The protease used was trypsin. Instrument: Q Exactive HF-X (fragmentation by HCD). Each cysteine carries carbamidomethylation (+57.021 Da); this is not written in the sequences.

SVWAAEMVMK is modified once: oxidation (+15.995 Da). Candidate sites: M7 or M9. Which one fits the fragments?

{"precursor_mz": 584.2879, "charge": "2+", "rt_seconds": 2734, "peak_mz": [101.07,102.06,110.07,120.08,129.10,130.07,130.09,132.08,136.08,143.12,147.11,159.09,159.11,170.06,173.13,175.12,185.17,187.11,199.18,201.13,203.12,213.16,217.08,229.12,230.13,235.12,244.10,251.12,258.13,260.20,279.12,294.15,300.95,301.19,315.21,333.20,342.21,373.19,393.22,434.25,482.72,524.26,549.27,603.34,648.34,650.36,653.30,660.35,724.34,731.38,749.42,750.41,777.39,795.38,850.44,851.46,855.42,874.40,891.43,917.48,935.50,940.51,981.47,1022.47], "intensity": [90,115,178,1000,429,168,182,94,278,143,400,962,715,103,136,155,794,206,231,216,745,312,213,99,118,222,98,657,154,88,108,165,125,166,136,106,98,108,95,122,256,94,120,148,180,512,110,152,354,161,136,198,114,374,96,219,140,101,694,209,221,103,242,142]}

Answer: M9 (SVWAAEMVM(ox)K). Looking at y2 at 294.15 and y3 at 393.22, the match is with M9, not with M7.

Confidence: 99%
Fragment matches: y1 at 147.11 | y2 at 294.15 | y3 at 393.22 | y4 at 524.26 | y5 at 653.30 | y6 at 724.34 | y7 at 795.38 | y8 at 981.47 | b2 at 187.11 | b3 at 373.19 | y1-H2O at 129.10 | y1-NH3 at 130.09 | y6-CH4SO at 660.35 | y7-CH4SO at 731.38 | y8-NH3^2+ at 482.72 | a2 at 159.11 | immonium E at 102.06 | immonium W at 159.09
Likely also present: FMNEVDTWK (2+), giving b2 at 279.12 | y2 at 333.20 | y4 at 549.27 | y5 at 648.34 | y6 at 777.39 | y7 at 891.43 | y8 at 1022.47